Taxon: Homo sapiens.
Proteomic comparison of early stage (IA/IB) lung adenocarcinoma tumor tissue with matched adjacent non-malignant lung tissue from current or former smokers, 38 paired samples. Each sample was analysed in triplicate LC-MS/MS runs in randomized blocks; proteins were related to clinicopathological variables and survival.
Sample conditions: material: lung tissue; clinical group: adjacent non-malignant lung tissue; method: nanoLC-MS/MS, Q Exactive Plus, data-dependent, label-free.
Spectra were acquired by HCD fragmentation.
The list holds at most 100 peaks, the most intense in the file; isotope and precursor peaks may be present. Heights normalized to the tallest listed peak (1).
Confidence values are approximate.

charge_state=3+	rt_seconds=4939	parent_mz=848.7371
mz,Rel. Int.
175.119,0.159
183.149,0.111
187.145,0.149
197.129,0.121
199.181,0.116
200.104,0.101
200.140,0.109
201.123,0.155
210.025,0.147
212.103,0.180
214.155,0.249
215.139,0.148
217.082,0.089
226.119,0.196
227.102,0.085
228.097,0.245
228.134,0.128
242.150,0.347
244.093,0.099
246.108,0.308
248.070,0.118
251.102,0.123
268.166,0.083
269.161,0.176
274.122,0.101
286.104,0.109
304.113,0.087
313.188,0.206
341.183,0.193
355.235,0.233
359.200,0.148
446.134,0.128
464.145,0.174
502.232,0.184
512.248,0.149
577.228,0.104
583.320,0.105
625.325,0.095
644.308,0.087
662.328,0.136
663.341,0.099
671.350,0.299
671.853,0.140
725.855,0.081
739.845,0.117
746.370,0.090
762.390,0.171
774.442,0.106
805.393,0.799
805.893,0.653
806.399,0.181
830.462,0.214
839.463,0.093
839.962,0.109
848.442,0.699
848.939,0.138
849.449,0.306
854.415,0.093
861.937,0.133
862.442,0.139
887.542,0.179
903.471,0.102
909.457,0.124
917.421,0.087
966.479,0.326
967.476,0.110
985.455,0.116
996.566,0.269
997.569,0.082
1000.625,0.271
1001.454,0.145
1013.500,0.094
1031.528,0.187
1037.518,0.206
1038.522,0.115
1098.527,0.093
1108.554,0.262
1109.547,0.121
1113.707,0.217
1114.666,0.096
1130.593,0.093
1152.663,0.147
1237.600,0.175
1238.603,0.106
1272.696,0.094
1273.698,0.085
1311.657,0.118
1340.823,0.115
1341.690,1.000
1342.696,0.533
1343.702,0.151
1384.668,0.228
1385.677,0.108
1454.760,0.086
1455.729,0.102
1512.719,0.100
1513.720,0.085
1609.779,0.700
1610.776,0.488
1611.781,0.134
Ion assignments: 269.16 is y2 +HL | 512.25 is y4 +NE | 625.33 is y5 +L | 762.39 is y6 +H | 909.46 is y7 +F | 966.48 is y8 +G | 1037.52 is y9 +A | 1108.55 is y10 +A | 1237.60 is y11 +E | 1384.67 is y12 +F | 1512.72 is y14 +GA | 1609.78 is y15 +P | 805.39 is y15++ | 861.94 is y16++ +L | 246.11 is b3 +SGT | 228.10 is b3-H2O | 341.18 is b4-H2O | 200.10 is internal AAG | 226.12 is internal PGA | 268.17 is internal LPG | 286.10 is internal SSE-H2O | 304.11 is internal SSE | 464.15 is internal C(cam)SSE | 502.23 is internal PGAFE | 805.89 is y15++ isotope | 806.40 is y15++ 2nd isotope | 862.44 is y16++ isotope | 967.48 is y8 isotope | 1038.52 is y9 isotope | 1238.60 is y11 isotope | 1385.68 is y12 isotope | 1513.72 is y14 isotope | 1610.78 is y15 isotope | 1611.78 is y15 2nd isotope
Suggested sequence: SGTIC(cam)SSELPGAFEAAGFHLNEHL (very high, 99%)
Molecular formula: C111H166N30O37S | Calculated mass: 2543.1751 Da | Bonds covered: 14 of 23 | From protein: Calpain small subunit 1 (CAPNS1, P04632) | Species: Homo sapiens | Order not fixed by the main ion series: S1-T3, I4-E8, G11-A12, N21-E22, H23-L24